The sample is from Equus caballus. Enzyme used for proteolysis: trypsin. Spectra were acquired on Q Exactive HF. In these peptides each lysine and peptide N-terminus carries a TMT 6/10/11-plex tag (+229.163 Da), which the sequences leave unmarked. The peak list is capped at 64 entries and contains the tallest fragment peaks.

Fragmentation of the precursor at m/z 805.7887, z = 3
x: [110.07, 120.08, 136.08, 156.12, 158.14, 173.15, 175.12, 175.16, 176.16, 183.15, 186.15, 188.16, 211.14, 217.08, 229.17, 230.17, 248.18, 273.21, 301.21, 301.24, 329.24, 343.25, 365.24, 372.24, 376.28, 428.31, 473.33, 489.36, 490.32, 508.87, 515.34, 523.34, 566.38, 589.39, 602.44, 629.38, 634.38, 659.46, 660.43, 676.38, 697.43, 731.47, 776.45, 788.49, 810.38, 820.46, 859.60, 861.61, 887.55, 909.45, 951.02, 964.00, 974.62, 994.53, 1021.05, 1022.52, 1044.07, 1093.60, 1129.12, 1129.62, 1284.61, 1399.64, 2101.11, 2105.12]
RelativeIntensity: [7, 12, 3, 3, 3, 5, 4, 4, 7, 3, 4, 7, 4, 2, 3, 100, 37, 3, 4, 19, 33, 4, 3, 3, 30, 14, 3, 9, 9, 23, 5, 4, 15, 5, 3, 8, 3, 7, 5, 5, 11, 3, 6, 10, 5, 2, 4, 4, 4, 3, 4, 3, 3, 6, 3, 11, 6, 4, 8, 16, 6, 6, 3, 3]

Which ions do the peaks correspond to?
imm F 120.08, tag ion 230.17, a_1 301.24, b_1 329.24, y_1 376.28, b_2 428.31, y_2 489.36, y_5²⁺ 508.87, b_3 515.34, y_6²⁺ 566.38, y_3 602.44, b_4 629.38, y_4 659.46, y_8²⁺ 697.43, b_5 776.45, y_10²⁺ 820.46, y_12²⁺ 951.02, b_13²⁺ 964.00, y_13²⁺ 994.53, b_7 1022.52, y_14²⁺ 1044.07, b_9 1284.61, b_10 1399.64

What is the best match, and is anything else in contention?
- VVSNFMDFDDKGLLK: 0.99

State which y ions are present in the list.
y1, y2, y3, y4, y5, y6, y8, y10, y12, y13 and y14.

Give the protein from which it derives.
5'-nucleotidase (NT5C3A, F6U9S9), residues 221 to 235.

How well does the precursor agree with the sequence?
Against the calculated m/z of 805.7902, the error is -1.9 ppm.

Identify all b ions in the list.
b1, b2, b3, b4, b5, b7, b9, b10 and b13.